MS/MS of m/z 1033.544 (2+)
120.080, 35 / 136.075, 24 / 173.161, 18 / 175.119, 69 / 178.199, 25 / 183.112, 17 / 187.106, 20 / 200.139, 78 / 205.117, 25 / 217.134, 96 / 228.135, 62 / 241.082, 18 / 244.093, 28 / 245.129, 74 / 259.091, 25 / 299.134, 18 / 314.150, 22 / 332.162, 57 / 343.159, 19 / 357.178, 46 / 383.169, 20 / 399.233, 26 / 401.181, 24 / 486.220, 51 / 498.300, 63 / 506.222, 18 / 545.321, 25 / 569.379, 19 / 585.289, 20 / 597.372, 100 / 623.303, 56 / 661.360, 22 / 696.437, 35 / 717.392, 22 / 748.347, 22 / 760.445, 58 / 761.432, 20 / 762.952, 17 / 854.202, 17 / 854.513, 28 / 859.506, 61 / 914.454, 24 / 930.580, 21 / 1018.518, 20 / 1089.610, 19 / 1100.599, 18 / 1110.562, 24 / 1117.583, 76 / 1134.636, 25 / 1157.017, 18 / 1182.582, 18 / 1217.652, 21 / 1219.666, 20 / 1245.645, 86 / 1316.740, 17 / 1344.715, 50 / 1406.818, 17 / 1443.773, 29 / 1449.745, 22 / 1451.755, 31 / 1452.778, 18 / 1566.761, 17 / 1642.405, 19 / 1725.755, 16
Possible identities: {"NIEEVYVGGK(me2)QVVPFSSSV": "fairly high, 85%"}
PTMs: dimethylation on K10
Theoretical neutral mass: 2065.0732 Da
Bond coverage: 11 of 18
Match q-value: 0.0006
Taxon: Mus musculus
Observed mass: 2065.073 Da
Fragment assignments:
1245.645 → b11
200.139 → a2
1117.583 → b10
228.135 → b2
332.162 → PFS internal
623.303 → y6
486.220 → b4
1344.715 → b12
357.178 → b3
120.080 → imm(F)
1443.773 → b13
399.233 → GGK(me2)Q internal
205.117 → y2
136.075 → imm(Y)
748.347 → b6
314.150 → PFS-H2O internal
1217.652 → a11
1219.666 → y12
585.289 → b5
187.106 → y2-H2O
506.222 → PFSSS internal

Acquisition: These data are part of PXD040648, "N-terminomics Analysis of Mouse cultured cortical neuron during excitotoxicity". The sample was obtained from Mus musculus. RIPA lysates, acetone precipitation, reduction/alkylation, light/heavy formaldehyde dimethylation, 1:1 mixing, trypsin digestion, polyglycerol-aldehyde negative selection of N-terminal peptides (TAILS), SDB-RPS desalting, fractionation, LC-MS/MS on LTQ-Orbitrap. Sample details: strain: C57BL/6; material: primary cortical neurons (embryonic, 7 days in vitro); medium: neurobasal medium with B27; extract: N-terminal peptide enrichment (TAILS); fraction: fraction 1. enzyme=trypsin. Instrument: LTQ Orbitrap; fragmentation: HCD.